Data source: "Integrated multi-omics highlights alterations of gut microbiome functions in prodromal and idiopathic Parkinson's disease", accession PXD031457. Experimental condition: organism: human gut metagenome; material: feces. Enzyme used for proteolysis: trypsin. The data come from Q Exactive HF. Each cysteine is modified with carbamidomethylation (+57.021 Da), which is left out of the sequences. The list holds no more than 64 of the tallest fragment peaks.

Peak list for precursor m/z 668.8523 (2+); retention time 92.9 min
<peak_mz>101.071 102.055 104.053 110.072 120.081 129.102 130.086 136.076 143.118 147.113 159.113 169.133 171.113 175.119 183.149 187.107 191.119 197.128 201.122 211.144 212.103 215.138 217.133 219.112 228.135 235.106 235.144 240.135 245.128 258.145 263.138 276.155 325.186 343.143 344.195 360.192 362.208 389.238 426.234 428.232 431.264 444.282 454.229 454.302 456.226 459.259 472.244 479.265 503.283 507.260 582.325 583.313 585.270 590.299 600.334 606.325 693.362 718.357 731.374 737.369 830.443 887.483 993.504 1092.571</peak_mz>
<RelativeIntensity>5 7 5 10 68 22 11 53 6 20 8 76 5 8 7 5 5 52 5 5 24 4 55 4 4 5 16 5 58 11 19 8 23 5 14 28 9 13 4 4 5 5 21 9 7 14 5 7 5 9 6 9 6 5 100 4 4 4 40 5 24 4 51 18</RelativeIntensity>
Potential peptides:
* FPVYVMPNLEK (near certain)
Elemental formula: C64H97N13O16S
Mass error: +0.3 ppm
Matched intensity: 87%
Bonds covered: 9 of 10
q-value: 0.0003
Neutral mass: 1335.690 Da
Marked peaks: 600.334 y5, 169.133 internal PV-CO, 120.081 F immonium, 245.128 b2, 217.133 a2, 136.076 Y immonium, 197.128 internal PV, 993.504 y8, 731.374 y6, 360.192 internal PVY, 830.443 y7, 212.103 internal PN, 325.186 internal PNL, 129.102 y1-H2O, 454.229 internal PNLE, 147.113 y1, 263.138 internal VY, 1092.571 y9, 235.144 internal VY-CO, 344.195 b3, 459.259 internal PVYV, 389.238 y3, 130.086 y1-NH3, 258.145 y2-H2O, 583.313 y5-NH3, 362.208 internal VYV, 507.260 b4, 276.155 y2, 102.055 E immonium, 479.265 a4, 456.226 internal MPNL, 582.325 y5-H2O, 343.143 internal MPN, 737.369 b6, 590.299 internal PVYVM, 503.283 y4, 104.053 M immonium, 228.135 internal NL, 606.325 b5